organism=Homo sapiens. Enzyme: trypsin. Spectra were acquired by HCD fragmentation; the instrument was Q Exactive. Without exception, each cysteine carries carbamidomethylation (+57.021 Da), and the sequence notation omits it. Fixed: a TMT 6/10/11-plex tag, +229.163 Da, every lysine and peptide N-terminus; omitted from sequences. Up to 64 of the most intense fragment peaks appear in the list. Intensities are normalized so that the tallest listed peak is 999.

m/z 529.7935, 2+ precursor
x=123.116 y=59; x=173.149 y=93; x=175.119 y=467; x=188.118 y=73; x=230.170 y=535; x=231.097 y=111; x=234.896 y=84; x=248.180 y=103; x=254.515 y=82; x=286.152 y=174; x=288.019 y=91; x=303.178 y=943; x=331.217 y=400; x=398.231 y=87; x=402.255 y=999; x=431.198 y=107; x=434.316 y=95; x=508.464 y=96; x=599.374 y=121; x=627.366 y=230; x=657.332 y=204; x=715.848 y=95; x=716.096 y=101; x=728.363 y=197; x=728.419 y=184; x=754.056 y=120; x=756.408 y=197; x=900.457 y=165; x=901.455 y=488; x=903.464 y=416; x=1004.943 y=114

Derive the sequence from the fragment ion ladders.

A neutral mass of 1057.572 Da follows from the precursor at m/z 529.7935 with charge 2+.

Stepping through the y ions from the C-terminus, beginning from water plus a proton (19.018):
y1 175.119: +156.101 = R
y2 303.178: +128.059 = Q
y ion 657.332: +354.154 = a gap (residues unknown)
y ion 728.363: +71.031 = A
Step from the final y ion to the whole peptide (MH+): 330.22 = T with the terminal +229.16

We read the b series from the N-terminus, starting from a proton (1.007):
b1 331.217: +330.210 = T with the terminal +229.16
b2 402.255: +71.038 = A
b4 627.366: +225.111 = a gap that may be P + Q (this step gives no order)
b5 756.408: +129.042 = E
The gap from the last b ion to the whole peptide (MH+, less water) is 284.16, which corresponds to a gap that may be Q + R (this step gives no order)

Sequence with mass gaps: TA[225.111]EQR.

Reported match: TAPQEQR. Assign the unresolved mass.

The gap of 225.111 is PQ, calculated 225.111.
Calculated mass 1057.572 Da; observed 1057.572 Da.

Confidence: 0.98
Identified fragments: 175.119: y1, 303.178: y2, 657.332: y5, 728.363: y6, 331.217: b1, 402.255: b2, 627.366: b4, 756.408: b5, 286.152: y2-NH3, 599.374: a4, 230.170: tag ion